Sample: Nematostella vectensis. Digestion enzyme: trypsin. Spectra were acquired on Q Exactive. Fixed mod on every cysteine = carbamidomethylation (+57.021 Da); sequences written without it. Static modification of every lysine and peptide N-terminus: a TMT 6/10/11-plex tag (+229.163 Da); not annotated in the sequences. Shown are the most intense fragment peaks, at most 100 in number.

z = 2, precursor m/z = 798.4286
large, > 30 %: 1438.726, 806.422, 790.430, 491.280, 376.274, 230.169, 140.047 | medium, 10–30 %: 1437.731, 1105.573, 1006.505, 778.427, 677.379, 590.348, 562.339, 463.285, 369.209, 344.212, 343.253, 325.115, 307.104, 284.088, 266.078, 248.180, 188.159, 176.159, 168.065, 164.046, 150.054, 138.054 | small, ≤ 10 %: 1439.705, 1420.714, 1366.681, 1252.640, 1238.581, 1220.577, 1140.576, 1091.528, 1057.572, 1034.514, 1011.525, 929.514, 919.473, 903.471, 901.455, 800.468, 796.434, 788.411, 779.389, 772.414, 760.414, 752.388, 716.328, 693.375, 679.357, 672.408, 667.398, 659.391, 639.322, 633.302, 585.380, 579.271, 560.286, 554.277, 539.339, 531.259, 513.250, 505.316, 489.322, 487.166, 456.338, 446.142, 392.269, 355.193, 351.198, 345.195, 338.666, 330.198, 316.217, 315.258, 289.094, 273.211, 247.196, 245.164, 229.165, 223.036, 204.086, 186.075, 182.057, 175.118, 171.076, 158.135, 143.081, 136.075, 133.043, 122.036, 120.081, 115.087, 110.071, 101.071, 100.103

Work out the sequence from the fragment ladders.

Precursor record: m/z 798.4286 | charge 2+ | neutral mass 1594.843 Da.

Start at 19.018 (water plus a proton) and follow the y series from the C-terminus:
y1 376.274: +357.256 = K(+229.16)
y2 505.316: +129.042 = E
y3 562.339: +57.023 = G
y4 693.375: +131.036 = M
y5 790.430: +97.055 = P
y6 919.473: +129.043 = E
y7 1006.505: +87.032 = S
y8 1105.573: +99.068 = V
y9 1252.640: +147.067 = F
Step from the last y ion to MH+: 343.21 = N with the terminal +229.16

Stepping through the b ions from the N-terminus, beginning from a proton (1.007):
b1 344.212: +343.205 = N with the terminal +229.16
b2 491.280: +147.068 = F
b3 590.348: +99.068 = V
b4 677.379: +87.031 = S
b5 806.422: +129.043 = E
b6 903.471: +97.049 = P
b7 1034.514: +131.043 = M
b8 1091.528: +57.014 = G
b9 1220.577: +129.049 = E
Final b -> MH+ less water: 357.26 = K(+229.16)

Record: peptide NFVSEPMGEK, matched; mass 1594.843 Da, calculated.

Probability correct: 99%
Annotated peaks: 230.169 is intact tag; 790.430 is y5; 376.274 is y1; 491.280 is b2; 806.422 is b5; 344.212 is b1; 590.348 is b3; 1006.505 is y7; 463.285 is a2; 677.379 is b4; 562.339 is y3; 778.427 is a5; 1105.573 is y8; 120.081 is F immonium; 1252.640 is y9; 788.411 is b5-H2O; 919.473 is y6; 316.217 is a1; 505.316 is y2; 1220.577 is b9; 693.375 is y4; 901.455 is y6-H2O; 1034.514 is b7; 903.471 is b6; 1091.528 is b8; 772.414 is y5-H2O